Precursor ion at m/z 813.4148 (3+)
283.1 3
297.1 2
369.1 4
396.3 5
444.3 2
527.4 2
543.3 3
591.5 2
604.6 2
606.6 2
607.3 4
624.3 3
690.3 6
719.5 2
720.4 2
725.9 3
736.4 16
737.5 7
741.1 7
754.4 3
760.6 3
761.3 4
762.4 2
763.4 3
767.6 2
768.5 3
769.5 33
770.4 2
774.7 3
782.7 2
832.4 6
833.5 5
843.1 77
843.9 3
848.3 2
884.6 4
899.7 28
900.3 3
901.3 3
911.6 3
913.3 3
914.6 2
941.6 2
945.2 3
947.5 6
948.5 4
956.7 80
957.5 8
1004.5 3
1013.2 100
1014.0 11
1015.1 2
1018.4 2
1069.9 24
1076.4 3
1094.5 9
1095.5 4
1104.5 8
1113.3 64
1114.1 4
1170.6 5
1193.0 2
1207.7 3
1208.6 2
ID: VNSILNLFGSWLFDAAFVHC(+57.02)K (0.99)
Mods: carbamidomethylation on C20 | Formula: C115H168N28O29S | Theoretical neutral mass: 2437.2253 Da | Mass error: -1.1 ppm | Share of listed intensity explained: 78% | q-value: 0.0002 | Order not shown by the fragments: V1-N2, S10-W11, F13-D14, H19-K21
Marked peaks:
- 444.3: y3
- 543.3: y4
- 690.3: y5
- 761.3: y6
- 832.4: y7
- 1094.5: y9
- 1207.7: y10
- 741.1: y12^2
- 769.5: y13^2
- 843.1: y14^2
- 899.7: y15^2
- 956.7: y16^2
- 1013.2: y17^2
- 1069.9: y18^2
- 1113.3: y19^2
- 527.4: b5
- 754.4: b7
- 283.1: b3-H2O
- 624.3: b6-NH3
- 736.4: b7-H2O
- 737.5: b7-H2O+i
- 762.4: y6+i
- 1095.5: y9+i
- 1208.6: y10+i

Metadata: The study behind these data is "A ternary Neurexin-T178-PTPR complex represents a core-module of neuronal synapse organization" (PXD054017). Species listed for the study: Mus musculus and Rattus norvegicus. Sample conditions: material: brain membrane fraction; treatment: affinity purification with anti-NRX1A; method: Orbitrap Elite, CID top10. Proteins were cut into peptides with trypsin. Acquired with CID fragmentation. MS2 resolution: low (0.5 m/z tolerance).